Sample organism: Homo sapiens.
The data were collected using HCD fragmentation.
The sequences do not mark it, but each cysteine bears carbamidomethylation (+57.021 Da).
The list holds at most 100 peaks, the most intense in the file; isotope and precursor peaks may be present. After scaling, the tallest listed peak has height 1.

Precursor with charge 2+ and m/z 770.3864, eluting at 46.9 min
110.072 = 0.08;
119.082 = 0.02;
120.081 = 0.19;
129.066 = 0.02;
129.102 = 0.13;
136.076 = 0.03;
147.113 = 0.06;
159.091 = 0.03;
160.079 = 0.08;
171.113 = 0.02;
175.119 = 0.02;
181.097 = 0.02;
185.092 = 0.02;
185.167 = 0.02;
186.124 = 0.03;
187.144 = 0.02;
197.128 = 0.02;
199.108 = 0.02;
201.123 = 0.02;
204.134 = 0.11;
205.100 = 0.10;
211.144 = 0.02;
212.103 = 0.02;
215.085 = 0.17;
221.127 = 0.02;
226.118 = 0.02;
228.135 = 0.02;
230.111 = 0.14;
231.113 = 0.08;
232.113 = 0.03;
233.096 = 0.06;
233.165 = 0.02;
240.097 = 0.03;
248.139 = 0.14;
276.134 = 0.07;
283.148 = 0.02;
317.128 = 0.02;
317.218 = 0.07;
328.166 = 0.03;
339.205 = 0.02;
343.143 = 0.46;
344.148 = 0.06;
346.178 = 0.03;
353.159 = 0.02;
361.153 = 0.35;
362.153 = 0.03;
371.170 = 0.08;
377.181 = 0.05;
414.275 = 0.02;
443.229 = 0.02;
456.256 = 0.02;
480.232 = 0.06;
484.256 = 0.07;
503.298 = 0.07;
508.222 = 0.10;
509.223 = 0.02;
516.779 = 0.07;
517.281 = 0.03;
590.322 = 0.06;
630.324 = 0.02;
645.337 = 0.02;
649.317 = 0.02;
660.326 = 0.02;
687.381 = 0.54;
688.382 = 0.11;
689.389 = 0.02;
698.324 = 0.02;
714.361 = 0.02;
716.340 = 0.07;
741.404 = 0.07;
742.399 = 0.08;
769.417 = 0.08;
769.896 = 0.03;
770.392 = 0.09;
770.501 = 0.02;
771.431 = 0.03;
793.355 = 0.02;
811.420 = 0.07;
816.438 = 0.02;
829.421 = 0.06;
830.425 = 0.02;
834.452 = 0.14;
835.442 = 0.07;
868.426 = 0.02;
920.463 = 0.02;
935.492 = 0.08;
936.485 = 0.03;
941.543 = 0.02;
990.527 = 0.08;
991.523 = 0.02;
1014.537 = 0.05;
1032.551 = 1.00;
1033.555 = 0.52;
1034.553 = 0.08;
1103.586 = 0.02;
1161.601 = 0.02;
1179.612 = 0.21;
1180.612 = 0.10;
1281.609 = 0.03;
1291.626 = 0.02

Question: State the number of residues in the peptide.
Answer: The peptide has 13 residues.

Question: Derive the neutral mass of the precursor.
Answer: Result 1538.758 Da; calc: (m/z − 1.00728) × 2.

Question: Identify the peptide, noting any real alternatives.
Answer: MTQFPTFPSWLGK [very strong]

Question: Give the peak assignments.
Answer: y9+ at 1032.551, y6+ at 687.381, y9+ isotope at 1033.555, b3-H2O+ at 343.143, b3+ at 361.153, y10+ at 1179.612, imm F at 120.081, b2-H2O+ at 215.085, int(TQ) at 230.111, y7+ at 834.452, int(QF-CO) at 248.139, y1-H2O+ at 129.102, y6+ isotope at 688.382, y2+ at 204.134, a2+ at 205.100, b4+ at 508.222, y10+ isotope at 1180.612, y9+ 2nd isotope at 1034.553, y8+ at 935.492, int(PSW) at 371.170, y3+ at 317.218, y9++ at 516.779, y4+ at 503.298, int(PSWL) at 484.256, int(PTFPSW) at 716.340, int(QF) at 276.134, y1+ at 147.113, b2+ at 233.096, b3-H2O+ isotope at 344.148, int(TQF) at 377.181, y9-H2O+ at 1014.537, y2-H2O+ at 186.124, imm W at 159.091, int(FPT-H2O) at 328.166, b3+ isotope at 362.153, int(FPT) at 346.178, y9++ isotope at 517.281, y11-H2O++ at 645.337, int(PT) at 199.108, int(PT-H2O) at 181.097, int(PSW-H2O) at 353.159, y7-H2O+ at 816.438, y10-H2O+ at 1161.601, int(PTFP) at 443.229, int(LG) at 171.113, b4+ isotope at 509.223, y6+ 2nd isotope at 689.389, int(PS) at 185.092, int(TQ-H2O) at 212.103

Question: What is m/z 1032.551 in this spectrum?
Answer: The ion at m/z 1032.551 is y9+, corresponding to the last 9 residues (PTFPSWLGK), charge 1+.

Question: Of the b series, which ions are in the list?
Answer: b2, b3 and b4.

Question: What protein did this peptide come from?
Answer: Replication factor C subunit 1 (RFC1, P35251), residues 953 to 965.

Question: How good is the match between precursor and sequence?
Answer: The calculated m/z comes out at 770.3869, for an error of -0.6 ppm.